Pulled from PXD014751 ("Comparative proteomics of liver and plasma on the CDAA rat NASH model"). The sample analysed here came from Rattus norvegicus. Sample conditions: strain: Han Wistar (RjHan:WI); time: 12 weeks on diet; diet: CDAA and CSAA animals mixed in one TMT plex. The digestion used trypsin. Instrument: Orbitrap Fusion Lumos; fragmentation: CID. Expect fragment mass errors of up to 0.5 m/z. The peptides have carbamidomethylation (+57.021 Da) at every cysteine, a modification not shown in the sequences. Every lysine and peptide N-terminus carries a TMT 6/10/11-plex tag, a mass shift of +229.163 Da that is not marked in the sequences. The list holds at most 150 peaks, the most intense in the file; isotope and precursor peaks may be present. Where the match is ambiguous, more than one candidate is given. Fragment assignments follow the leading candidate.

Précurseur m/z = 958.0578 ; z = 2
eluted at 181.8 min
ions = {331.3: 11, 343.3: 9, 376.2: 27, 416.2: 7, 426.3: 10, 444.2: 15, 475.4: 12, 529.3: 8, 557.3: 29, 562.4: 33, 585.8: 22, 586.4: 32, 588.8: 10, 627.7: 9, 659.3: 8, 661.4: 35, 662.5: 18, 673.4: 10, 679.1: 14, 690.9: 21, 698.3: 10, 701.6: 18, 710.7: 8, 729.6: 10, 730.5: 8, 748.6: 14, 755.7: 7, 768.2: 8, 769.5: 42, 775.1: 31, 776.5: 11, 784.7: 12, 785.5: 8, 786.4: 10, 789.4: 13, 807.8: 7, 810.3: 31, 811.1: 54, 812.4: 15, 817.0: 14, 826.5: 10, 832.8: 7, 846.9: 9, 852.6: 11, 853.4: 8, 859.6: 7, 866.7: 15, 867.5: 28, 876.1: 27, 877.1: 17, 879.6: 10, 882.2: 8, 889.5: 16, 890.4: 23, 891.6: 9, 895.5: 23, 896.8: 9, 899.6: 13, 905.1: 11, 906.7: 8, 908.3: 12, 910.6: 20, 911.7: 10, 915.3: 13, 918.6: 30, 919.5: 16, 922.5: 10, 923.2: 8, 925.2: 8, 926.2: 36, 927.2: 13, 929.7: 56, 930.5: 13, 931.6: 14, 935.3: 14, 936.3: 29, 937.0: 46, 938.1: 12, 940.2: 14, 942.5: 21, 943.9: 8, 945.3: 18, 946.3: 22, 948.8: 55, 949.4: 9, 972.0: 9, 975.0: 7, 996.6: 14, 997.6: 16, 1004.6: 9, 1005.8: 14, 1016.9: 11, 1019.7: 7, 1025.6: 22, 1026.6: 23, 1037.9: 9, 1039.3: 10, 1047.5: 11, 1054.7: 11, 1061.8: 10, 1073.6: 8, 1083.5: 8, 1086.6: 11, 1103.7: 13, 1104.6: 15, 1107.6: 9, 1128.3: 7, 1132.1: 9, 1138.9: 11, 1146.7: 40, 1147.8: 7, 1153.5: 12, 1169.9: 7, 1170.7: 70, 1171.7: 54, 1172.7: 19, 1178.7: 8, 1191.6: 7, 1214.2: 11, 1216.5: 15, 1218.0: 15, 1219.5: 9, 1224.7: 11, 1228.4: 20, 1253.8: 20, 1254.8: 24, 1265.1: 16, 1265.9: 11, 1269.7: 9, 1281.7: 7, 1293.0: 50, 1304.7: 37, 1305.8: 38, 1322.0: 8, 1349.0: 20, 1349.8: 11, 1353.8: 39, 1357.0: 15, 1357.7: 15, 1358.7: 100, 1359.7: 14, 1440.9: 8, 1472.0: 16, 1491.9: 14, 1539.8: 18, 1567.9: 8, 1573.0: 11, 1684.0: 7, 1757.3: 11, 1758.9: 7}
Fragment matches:
b1 331.3
y1 376.2
a2 416.2
b2-18 426.3
b2 444.2
y2 475.4
a3 529.3
b3 557.3
y3 562.4
y4-18 659.3
y5 748.6
b5 769.5
b6 826.5
p-18^2 948.8
y9 1146.7
y9+i 1147.8
b11 1353.8
y11 1358.7
y11+i 1359.7
b12 1440.9
y12 1472.0
b13 1539.8
y13-17 1567.9
Best hit: TILPDGEVIADSVK (confidence 0.99)
Molecular formula: C80[13C]8H149N17[15N]2O27
Mass error: -3.6 ppm
Share of listed intensity explained: 21%